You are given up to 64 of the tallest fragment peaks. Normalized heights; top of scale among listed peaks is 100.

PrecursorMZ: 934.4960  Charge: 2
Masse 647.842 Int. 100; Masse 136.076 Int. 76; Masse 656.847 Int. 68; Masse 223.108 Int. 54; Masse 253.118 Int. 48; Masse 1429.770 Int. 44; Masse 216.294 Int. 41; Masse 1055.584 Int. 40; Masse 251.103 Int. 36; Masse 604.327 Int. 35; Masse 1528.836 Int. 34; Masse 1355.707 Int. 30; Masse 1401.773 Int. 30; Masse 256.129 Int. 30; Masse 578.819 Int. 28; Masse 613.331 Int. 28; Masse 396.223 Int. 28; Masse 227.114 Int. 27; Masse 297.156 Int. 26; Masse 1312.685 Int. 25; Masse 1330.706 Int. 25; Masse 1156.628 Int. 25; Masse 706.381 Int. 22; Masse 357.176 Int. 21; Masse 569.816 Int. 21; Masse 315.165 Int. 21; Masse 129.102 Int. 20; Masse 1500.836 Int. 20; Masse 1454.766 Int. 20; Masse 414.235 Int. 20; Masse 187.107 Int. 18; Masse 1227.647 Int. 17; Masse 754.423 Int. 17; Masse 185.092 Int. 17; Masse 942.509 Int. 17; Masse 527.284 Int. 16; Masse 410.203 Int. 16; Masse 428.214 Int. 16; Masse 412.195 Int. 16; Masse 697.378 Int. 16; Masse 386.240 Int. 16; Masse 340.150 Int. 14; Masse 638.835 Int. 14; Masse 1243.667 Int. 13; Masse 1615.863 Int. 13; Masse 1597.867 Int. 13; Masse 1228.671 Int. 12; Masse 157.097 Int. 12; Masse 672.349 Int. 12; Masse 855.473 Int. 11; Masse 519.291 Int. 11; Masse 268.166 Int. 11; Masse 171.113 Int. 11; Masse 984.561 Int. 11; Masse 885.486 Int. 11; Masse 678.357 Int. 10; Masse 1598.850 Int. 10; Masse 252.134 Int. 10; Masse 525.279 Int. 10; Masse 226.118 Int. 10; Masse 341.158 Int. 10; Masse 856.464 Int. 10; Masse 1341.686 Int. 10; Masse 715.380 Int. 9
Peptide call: SPATAVARTSLTSSVVSYA [0.99]
Mods: none
Formula: C80H134N22O29
Monoisotopic mass: 1866.9687 Da
Share of listed intensity explained: 62%
Cleavages seen: 15 of 18
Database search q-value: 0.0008
From protein: Larval cuticle protein A2B (HERILL_LOCUS7067, A0A7R8UNM4)
Residues: 157-175
Residues the ladder does not order: S1-P2, A7-R8, Y18-A19
Peak identities: 136.076: Imm-Y; 656.847: b14-H2O++; 223.108: int SY-CO; 253.118: y2; 1429.770: b15; 1055.584: b11; 251.103: int SY; 1528.836: b16; 1401.773: a15; 256.129: b3; 578.819: b12++; 613.331: b13-H2O++; 1312.685: b14-H2O; 1330.706: b14; 1156.628: b12; 706.381: b15-H2O++; 357.176: b4; 569.816: b12-H2O++; 1500.836: a16; 187.107: int SV; 754.423: b8; 185.092: b2; 942.509: b10; 527.284: b6; 410.203: b5-H2O; 428.214: b5; 340.150: y3; 1243.667: b13; 1615.863: b17; 1597.867: b17-H2O; 157.097: a2; 855.473: b9; 519.291: b11-H2O++; 171.113: int AV; 1598.850: b17-NH3; 1341.686: y13; 715.380: b15++

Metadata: The sample was taken from Hermetia illucens. The sample: material: whole larvae; time: fifth-instar larvae, 24 h after challenge; treatment: untreated control; extract: 8 M urea lysate, ultrafiltration filtrate (peptides). No protease was used to prepare these peptides. Precursors were fragmented using HCD; instrument: Q Exactive HF-X.